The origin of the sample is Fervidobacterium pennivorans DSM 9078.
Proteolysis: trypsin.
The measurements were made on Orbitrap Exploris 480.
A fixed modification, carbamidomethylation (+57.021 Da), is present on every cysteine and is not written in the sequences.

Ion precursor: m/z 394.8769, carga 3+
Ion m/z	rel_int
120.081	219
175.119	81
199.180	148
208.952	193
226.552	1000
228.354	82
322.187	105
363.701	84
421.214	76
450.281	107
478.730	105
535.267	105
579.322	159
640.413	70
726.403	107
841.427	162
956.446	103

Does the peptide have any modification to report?
No modification to report.

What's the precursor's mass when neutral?
M = (m/z − 1.00728) × 3 = 1181.609 Da.

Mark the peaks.
175.119 is y1 | 322.187 is y2 | 450.281 is y3 | 579.322 is y4 | 726.403 is y5 | 363.701 is y5++ | 841.427 is y6 | 421.214 is y6++ | 956.446 is y7 | 478.730 is y7++ | 535.267 is y8++ | 199.180 is a2 | 120.081 is Imm-F

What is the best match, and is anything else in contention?
LLDDFEKFR
Confidence in the match: almost certain, 99%

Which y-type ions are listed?
y1, y2, y3, y4, y5, y6, y7 and y8.

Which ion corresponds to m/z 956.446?
m/z 956.446 is labelled y7, which refers to the last 7 residues (DDFEKFR), charge 1+.

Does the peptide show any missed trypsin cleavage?
Yes, 1; the enzyme did not cut after K7.

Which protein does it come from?
PpiC domain-containing protein (Ferpe_0049, H9U9L8), residues 305 to 313.